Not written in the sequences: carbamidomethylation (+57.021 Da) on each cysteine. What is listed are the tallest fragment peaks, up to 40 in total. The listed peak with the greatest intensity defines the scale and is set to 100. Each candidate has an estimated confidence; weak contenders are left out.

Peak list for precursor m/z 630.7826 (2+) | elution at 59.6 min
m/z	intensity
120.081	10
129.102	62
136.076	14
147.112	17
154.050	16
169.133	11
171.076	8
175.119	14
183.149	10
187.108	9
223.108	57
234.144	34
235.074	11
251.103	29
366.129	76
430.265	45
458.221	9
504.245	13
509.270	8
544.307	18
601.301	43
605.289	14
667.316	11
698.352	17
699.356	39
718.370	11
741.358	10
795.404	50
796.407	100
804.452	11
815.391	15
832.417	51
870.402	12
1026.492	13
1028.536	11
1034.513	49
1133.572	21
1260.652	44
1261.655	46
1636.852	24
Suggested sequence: SM[Oxidation]GVETMFSQK, probable
PTMs: oxidation on M2 | Molecular formula: C52H85N13O19S2 | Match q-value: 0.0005 | Order taken from the database: S1-M2, G3-V4, T6-M7, F8-Q10
Labelled peaks:
120.081  F immonium
129.102  y1-H2O
147.112  y1
171.076  b2-CH4SO
235.074  b2
509.270  y4
741.358  y6
870.402  y7
1026.492  y9

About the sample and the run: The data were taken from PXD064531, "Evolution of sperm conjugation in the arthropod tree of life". Sample details: organism: Cuerna striata; material: spermatostyles (pooled from several males); extract: SDS-PAGE gel slice, in-gel tryptic digest; fraction: gel slice 3. Enzymatic digestion was performed using trypsin. Instrument of acquisition: Orbitrap Fusion Lumos.